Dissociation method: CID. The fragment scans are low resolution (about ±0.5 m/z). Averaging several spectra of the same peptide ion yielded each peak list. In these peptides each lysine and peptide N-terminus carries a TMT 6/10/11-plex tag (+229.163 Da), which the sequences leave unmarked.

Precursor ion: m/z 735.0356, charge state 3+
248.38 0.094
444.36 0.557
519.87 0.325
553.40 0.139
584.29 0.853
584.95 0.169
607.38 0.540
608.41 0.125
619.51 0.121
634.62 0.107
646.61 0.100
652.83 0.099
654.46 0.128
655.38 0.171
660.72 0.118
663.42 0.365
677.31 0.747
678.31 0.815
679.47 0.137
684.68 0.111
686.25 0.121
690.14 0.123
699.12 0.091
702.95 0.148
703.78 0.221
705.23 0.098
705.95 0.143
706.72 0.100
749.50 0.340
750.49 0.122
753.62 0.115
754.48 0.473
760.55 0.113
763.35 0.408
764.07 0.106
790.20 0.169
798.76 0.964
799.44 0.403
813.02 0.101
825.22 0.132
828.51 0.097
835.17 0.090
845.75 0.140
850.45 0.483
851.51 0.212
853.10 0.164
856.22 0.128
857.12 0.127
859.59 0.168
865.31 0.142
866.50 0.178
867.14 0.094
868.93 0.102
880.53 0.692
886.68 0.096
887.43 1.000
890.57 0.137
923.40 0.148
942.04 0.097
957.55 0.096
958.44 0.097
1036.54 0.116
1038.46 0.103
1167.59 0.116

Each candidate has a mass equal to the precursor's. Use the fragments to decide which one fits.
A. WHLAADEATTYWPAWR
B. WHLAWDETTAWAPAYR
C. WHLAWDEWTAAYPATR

C. Series b and y, matched ions: 4 for A, 9 for B and 16 for C.

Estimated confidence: 0.99
Fragment matches:
ion	m/z
y4	444.36
b6^2	519.87
b2	553.40
b7^2	584.29
y5	607.38
y5 isotope	608.41
b8^2	677.31
y6	678.31
y6 isotope	679.47
y7	749.50
y7 isotope	750.49
b10-H2O^2	754.48
b10^2	763.35
b11^2	798.76
y8	850.45
y8 isotope	851.51
b12^2	880.53
b5	923.40
y9	1036.54
b6	1038.46
b7	1167.59